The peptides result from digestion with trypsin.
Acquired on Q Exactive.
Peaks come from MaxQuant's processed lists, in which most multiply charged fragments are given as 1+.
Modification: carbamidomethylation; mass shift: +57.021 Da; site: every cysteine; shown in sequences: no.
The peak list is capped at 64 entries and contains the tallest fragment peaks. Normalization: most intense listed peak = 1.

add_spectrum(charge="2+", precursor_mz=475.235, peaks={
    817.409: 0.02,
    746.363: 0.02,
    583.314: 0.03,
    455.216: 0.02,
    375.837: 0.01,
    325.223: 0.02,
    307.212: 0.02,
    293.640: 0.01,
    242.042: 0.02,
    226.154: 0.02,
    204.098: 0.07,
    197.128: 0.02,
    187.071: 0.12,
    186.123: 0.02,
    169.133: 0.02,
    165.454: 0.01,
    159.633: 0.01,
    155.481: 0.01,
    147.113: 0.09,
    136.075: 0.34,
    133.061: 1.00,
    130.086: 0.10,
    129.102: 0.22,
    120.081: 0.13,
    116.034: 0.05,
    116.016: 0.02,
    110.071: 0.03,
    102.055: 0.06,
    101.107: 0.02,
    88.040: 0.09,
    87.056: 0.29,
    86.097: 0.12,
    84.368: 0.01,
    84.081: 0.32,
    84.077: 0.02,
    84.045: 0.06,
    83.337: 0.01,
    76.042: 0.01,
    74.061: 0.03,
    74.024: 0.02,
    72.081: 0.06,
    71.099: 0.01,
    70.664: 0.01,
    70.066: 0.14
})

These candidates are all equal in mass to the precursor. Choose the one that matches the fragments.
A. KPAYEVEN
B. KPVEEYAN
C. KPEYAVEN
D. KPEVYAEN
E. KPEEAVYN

The answer is B.

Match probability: 0.98
Annotated peaks: 70.066 is imm. P, 72.081 is imm. V, 84.045 is imm. E-H2O, 84.081 is imm. K-NH3, 87.056 is imm. N, 101.107 is a1+, 102.055 is imm. E, 116.034 is y1-NH3+, 133.061 is y1+, 136.075 is imm. Y, 169.133 is int PV-CO, 187.071 is y2-NH3+, 197.128 is int PV, 204.098 is y2+, 226.154 is b2+, 307.212 is b3-H2O+, 325.223 is b3+, 455.216 is int PVEE, 583.314 is b5+, 817.409 is b7+